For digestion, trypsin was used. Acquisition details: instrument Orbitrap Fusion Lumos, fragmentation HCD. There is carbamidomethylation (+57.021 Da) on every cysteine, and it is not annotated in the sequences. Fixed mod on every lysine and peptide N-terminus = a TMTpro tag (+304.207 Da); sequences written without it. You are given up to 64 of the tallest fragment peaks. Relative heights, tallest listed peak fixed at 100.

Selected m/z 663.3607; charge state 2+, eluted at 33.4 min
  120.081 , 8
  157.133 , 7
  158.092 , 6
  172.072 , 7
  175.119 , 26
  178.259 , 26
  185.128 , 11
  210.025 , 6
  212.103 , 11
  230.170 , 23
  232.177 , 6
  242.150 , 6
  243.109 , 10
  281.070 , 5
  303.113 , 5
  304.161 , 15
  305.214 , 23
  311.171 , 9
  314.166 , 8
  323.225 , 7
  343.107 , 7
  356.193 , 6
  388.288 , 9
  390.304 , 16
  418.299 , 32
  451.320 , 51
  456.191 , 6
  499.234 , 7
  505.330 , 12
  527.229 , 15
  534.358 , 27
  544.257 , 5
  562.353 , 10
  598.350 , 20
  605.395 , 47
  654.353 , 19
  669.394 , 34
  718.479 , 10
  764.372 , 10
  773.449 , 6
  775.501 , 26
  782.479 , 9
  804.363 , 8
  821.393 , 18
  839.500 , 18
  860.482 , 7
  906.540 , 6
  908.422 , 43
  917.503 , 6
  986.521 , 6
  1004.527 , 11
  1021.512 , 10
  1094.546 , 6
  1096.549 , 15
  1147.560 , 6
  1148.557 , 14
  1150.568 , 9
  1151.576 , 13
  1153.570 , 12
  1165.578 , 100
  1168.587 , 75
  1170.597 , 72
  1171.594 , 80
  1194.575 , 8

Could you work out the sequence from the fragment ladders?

Precursor (2+) at m/z 663.3607: neutral mass 1324.707 Da.

y series, read from the C-terminus, beginning at water plus a proton (19.018):
y1 175.119: +156.101 = R
y(n) 764.372: +589.253 = an unread stretch
y(n) 821.393: +57.021 = G
y(n) 908.422: +87.029 = S
From the final y ion to the full peptide (MH+): 417.29 = L/I with the terminal +304.21

b ladder (N-terminus first), start = proton (1.007):
b1 418.299: +417.292 = L/I with the terminal +304.21
b2 505.330: +87.031 = S
b3 562.353: +57.023 = G
b(n) 773.449: +211.096 = perhaps N + P (order unknown)
b(n) 860.482: +87.033 = S
b(n) 917.503: +57.021 = G
b(n) 1004.527: +87.024 = S
Step from the final b ion to the whole peptide (MH+ - H2O): 303.18 = perhaps F + R (order unknown)

Given the precursor mass, the b ion at 1004.527 and the y ion at 175.119 break bonds that are 147.08 apart: F

So far the sequence reads LSG[211.096]SGSFR, with masses in place of the unread parts. Mass does not tell L from I, so L stands for either.

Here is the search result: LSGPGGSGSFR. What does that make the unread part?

211.096 Da is PGG, whose residues add up to 211.096.
The whole peptide comes to 1324.706 Da, against 1324.707 measured.

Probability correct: 99%
Peak labels:
mz,ion
120.081,immonium F
158.092,y1-NH3
175.119,y1
212.103,int. GPG
305.214,tag ion
390.304,a1
418.299,b1
505.330,b2
534.358,a3
562.353,b3
654.353,prec-H2O^2
764.372,y8
773.449,b6
804.363,y9-NH3
821.393,y9
860.482,b7
908.422,y10
917.503,b8
986.521,b9-H2O
1004.527,b9